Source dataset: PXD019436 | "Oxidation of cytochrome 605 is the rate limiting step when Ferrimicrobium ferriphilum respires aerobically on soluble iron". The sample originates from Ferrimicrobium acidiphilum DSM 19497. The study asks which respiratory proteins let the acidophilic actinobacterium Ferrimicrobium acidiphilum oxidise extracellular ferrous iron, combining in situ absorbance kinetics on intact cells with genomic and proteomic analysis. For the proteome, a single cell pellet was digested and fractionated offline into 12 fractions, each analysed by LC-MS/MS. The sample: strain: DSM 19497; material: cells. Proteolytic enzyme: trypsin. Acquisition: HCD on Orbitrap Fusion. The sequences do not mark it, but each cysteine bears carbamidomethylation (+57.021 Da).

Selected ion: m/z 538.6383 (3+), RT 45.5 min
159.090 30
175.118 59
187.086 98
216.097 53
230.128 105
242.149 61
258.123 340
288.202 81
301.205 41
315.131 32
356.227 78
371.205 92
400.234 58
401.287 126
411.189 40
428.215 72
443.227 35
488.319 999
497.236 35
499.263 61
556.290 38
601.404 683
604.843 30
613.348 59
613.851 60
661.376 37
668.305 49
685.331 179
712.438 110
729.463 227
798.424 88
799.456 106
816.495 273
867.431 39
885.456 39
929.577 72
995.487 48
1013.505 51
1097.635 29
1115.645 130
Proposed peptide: AWLQGELSQISLLR
How sure: high, 99%
Modifications: none
Molecular formula: C73H120N20O21
Explained intensity: 94%
Source protein: Uncharacterized protein (FEAC_07730, A0A0D8FWN4)
Position in protein: 172-185
Precursor neutral mass: 1612.893 Da
Order not fixed by the main ion series: A1-W2
Peaks accounted for:
159.090 30 Imm-W
175.118 59 y1
187.086 98 unknown
216.097 53 SQ internal
230.128 105 a2
242.149 61 LQ internal
258.123 340 b2
288.202 81 y2
301.205 41 y5^2+
315.131 32 QGE internal
356.227 78 y6-H2O^2+
371.205 92 b3
400.234 58 y7-NH3^2+
401.287 126 y3
411.189 40 unknown
428.215 72 LQGE internal
443.227 35 unknown
488.319 999 y4
497.236 35 unknown
499.263 61 b4
556.290 38 b5
601.404 683 y5
604.843 30 unknown
613.348 59 y11-H2O^2+
613.851 60 y11-H2O^2+ isotope
661.376 37 unknown
668.305 49 b6-NH3
685.331 179 b6
712.438 110 y6-NH3
729.463 227 y6
798.424 88 b7
799.456 106 y7-NH3
816.495 273 y7
867.431 39 b8-H2O
885.456 39 b8
929.577 72 y8
995.487 48 b9-H2O
1013.505 51 b9
1097.635 29 y10-H2O
1115.645 130 y10